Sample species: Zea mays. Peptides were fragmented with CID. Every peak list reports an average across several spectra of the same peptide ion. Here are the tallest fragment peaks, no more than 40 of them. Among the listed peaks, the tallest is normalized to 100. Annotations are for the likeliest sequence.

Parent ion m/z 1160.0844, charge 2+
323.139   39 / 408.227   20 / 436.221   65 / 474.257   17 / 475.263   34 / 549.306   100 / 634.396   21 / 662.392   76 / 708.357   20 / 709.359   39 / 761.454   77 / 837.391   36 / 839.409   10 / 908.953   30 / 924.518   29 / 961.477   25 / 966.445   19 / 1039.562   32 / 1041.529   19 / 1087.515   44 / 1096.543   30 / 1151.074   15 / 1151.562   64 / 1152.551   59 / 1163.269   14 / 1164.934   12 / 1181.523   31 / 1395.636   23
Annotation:
- y4, 474.257
- y6, 708.357
- y7, 837.391
- y10, 1181.523
- y12, 1395.636
- b4, 323.139
- b5, 436.221
- b6, 549.306
- b7, 662.392
- b8, 761.454
- b9, 924.518
- b10, 1039.562
- y19-NH3²⁺, 1087.515
- a5, 408.227
- a7, 634.396
- precursor-H2O²⁺, 1151.074
- precursor-NH3²⁺, 1151.562
Proposed peptide: GAHGIIIVYDVTDQESFNNVK, 99%
Modified residues: none; Molecular formula: C103H159N27O34; Species: Zea mays; Stretches of unproven order: G1-G4, T12-Q14, S16-F17, N18-K21